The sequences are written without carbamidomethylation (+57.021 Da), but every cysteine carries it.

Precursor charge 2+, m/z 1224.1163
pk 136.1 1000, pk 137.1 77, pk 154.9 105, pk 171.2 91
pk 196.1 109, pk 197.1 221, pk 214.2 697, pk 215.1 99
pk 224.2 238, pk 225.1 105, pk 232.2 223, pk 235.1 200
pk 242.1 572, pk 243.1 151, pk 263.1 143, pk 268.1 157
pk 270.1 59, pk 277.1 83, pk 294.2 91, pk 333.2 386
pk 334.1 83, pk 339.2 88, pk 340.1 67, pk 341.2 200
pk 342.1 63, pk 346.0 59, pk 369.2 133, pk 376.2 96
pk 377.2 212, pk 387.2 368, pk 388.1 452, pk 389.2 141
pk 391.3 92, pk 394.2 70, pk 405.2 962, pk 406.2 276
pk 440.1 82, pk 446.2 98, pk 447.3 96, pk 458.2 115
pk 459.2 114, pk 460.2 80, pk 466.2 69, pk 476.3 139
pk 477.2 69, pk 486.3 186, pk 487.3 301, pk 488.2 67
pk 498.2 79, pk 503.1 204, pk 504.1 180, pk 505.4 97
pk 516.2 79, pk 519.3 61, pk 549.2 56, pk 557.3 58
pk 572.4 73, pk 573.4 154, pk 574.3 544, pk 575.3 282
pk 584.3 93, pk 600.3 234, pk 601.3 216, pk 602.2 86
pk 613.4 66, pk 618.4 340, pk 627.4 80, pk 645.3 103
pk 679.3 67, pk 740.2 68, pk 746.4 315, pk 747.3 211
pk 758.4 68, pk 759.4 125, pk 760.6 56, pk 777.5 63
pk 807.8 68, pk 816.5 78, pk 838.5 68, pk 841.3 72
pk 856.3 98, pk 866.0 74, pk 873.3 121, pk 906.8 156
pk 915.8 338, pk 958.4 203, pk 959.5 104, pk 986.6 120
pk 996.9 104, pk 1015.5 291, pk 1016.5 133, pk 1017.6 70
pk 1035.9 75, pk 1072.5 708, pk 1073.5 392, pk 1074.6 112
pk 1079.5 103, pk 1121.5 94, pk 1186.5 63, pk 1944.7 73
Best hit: QIYVNPTGLFEIGGPDGDAGLTGR 0.99
Mods: none | Precursor mass error: +2.1 ppm | Matched intensity: 59% | Source protein: S-adenosylmethionine synthase (metK, A0ABU5LQD6) | Residues: 235-258
Fragment annotation:
ion	m/z
y2	232.2
y3	333.2
y4	446.2
y6	574.3
y8	746.4
y10	958.4
y11	1015.5
y12	1072.5
y19²⁺	915.8
b2	242.1
b3	405.2
b5	618.4
b8	873.3
b9	986.6
y6-NH3	557.3
y13-H2O²⁺	584.3
b2-H2O	224.2
b3-H2O	387.2
b3-NH3	388.1
b4-NH3	487.3
b5-H2O	600.3
a3	377.2
a4	476.3
a2 or y2-H2O	214.2
b4-H2O or y5-NH3	486.3
imm Y	136.1
b3-NH3+i	389.2
b3+i	406.2
b4-NH3+i	488.2
y10+i	959.5
y11+i	1016.5
y12+i	1073.5

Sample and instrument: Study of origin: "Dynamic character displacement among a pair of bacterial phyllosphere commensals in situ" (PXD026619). Organisms in this study: Rhizobium sp. Leaf68 and Sphingomonas sp. Leaf257. The peptides come from proteins digested with trypsin. Data were collected with HCD fragmentation on Orbitrap Fusion. Fragments were measured at unit resolution, so match them within 0.5 m/z.